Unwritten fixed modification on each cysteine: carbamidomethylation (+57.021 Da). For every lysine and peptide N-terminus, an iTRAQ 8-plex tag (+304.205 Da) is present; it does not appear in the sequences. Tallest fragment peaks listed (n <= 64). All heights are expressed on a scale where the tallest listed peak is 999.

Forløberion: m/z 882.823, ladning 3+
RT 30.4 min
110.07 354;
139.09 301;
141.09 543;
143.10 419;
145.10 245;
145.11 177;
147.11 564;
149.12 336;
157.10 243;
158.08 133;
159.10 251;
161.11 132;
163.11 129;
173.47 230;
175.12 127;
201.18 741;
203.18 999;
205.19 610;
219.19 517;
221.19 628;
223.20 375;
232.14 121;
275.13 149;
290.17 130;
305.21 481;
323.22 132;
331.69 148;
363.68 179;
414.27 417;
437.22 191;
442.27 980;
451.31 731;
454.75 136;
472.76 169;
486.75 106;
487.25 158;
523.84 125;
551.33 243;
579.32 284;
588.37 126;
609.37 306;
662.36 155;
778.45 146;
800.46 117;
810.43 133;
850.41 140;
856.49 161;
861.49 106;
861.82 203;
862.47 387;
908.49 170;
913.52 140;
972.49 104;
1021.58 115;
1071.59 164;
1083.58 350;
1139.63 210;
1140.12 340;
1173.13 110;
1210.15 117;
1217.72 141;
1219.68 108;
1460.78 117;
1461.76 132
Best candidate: HHM[Oxidation]FVLEQEEYKK 0.99
Modified residues: oxidation on M3
Theoretical neutral mass: 2645.4404 Da
Matched intensity: 27%
Backbone bonds with an ion: 8 of 12
Matched peaks: {"b(1)": 442.27, "y(1)": 451.31, "tag ion": 305.21, "a(1)": 414.27, "Imm-H": 110.07, "b(2)": 579.32, "a(2)": 551.33, "b(4)(2+)": 437.22, "b(3)(2+)": 363.68, "b(3)-64": 662.36, "b(2)(2+)": 290.17, "y(4)(2+)": 588.37, "y(3)(2+)": 523.84, "b(6)-64": 1021.58, "b(5)(2+)": 486.75, "b(5)": 972.49}

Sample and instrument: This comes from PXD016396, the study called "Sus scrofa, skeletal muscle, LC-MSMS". Origin (species): Sus scrofa domesticus. The proteins underwent trypsin digestion. Acquisition details: instrument Orbitrap Fusion, fragmentation HCD.